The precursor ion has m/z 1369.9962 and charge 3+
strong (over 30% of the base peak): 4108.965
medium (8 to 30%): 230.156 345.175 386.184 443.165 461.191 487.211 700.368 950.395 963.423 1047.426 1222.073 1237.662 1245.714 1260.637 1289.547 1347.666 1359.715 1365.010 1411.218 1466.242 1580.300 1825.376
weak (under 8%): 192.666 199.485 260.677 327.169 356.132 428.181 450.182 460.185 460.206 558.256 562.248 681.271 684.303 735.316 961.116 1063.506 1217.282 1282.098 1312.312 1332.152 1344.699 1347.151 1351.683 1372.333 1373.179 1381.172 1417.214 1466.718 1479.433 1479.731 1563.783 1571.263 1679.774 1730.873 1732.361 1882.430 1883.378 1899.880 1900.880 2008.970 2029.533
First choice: DNVMITDEEEIKATNPVATERFGTVAVNLQSSSTDPATG
Match confidence: highly likely, 90%
Mods: none | Molecular formula: C172H279N47O67S | Monoisotopic mass: 4106.9590 Da | Error: +1.9 ppm | Bonds covered: 12 of 38 | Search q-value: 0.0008 | Neutral mass: 4106.967 Da | Residues the ladder does not order: D1-M4, I5-E9, E10-I11, K12-V17, A18-V25, A26-V27, Q30-S31, S33-T34, P36-G39
Peak annotations:
327.17 → y4-H2O
345.18 → y4
443.17 → b4-NH3
460.19 → b4
460.21 → y5
735.32 → y8
950.40 → y10
1047.43 → b9
1063.51 → y11
1289.55 → b11
1381.17 → b25++
1466.24 → b27++
1571.26 → b29-NH3++
1730.87 → b32++
1882.43 → b35++
1899.88 → b17
1900.88 → b17 isotope

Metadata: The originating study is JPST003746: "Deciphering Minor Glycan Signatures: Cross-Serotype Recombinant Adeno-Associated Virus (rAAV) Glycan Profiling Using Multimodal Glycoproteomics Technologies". Conditions of this sample: organism: adeno-associated virus (recombinant vector); material: purified recombinant AAV vector preparation. The protein sample was treated with Asp-N for digestion. The measurements were made on timsTOF fleX MALDI-2.